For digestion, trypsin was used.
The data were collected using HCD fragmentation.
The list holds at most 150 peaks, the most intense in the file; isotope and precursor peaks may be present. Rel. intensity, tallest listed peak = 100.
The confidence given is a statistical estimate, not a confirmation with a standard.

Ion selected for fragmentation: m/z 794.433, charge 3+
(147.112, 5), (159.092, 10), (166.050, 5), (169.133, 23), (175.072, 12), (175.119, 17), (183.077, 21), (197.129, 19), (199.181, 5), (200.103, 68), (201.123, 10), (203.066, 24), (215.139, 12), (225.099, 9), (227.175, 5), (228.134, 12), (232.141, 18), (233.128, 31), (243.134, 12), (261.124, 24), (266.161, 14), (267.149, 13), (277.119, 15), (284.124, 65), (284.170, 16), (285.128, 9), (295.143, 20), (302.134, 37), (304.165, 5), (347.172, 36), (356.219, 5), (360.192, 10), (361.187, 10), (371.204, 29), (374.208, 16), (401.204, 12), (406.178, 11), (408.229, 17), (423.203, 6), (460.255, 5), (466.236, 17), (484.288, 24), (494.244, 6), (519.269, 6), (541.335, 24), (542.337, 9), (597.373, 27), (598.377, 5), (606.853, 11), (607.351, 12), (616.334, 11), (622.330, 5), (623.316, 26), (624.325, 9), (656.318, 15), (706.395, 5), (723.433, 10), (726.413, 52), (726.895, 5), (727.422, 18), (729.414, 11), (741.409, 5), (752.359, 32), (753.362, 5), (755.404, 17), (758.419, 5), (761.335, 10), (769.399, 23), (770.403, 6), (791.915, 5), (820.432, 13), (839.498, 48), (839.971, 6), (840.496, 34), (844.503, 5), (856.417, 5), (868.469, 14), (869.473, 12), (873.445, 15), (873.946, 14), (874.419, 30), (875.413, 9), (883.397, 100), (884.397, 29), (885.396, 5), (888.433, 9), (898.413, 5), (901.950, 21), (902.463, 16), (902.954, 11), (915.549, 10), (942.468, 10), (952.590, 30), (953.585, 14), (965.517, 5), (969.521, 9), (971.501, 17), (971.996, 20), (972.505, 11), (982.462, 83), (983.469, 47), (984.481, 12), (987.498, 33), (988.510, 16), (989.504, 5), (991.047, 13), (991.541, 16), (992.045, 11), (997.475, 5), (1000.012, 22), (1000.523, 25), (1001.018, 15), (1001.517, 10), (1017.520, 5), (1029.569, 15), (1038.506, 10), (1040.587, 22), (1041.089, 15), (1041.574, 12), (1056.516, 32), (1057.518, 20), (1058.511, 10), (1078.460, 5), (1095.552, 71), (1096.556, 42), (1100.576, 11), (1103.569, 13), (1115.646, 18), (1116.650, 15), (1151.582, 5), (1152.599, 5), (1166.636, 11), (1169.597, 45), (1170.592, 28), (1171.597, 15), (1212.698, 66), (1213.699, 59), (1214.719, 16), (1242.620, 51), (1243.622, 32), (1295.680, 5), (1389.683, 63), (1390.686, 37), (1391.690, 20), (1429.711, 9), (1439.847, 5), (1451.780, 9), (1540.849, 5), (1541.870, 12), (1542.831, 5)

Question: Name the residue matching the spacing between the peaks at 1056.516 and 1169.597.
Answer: The two peaks differ by 113.081; this matches leucine or isoleucine (L/I), residue mass 113.084.

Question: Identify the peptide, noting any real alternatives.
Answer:
1. DSVVFGVHTNIPYLIEILSHK | very strong, 99%

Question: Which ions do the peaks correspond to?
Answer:
147.112,y1
284.170,y2
371.204,y3
484.288,y4
597.373,y5
726.413,y6
839.498,y7
952.590,y8
1115.646,y9
1212.698,y10
606.853,y10^2
991.047,y17^2
1040.587,y18^2
203.066,b2
302.134,b3
401.204,b4
942.468,b9
1056.516,b10
1169.597,b11
1429.711,b13
266.161,y2-18
267.149,y2-17
284.124,b3-18
1038.506,b10-18
1151.582,b11-18
175.072,a2
304.165,internal VFG
356.219,internal LIE
374.208,internal IPY
616.334,internal PYLIE
729.414,internal PYLIEI
285.128,b3-18 isotope
598.377,y5 isotope
607.351,y10^2 isotope
727.422,y6 isotope
840.496,y7 isotope
953.585,y8 isotope
991.541,y17^2 isotope
992.045,y17^2 2nd isotope
1041.089,y18^2 isotope
1057.518,b10 isotope
1116.650,y9 isotope
1170.592,b11 isotope
1171.597,b11 2nd isotope
1213.699,y10 isotope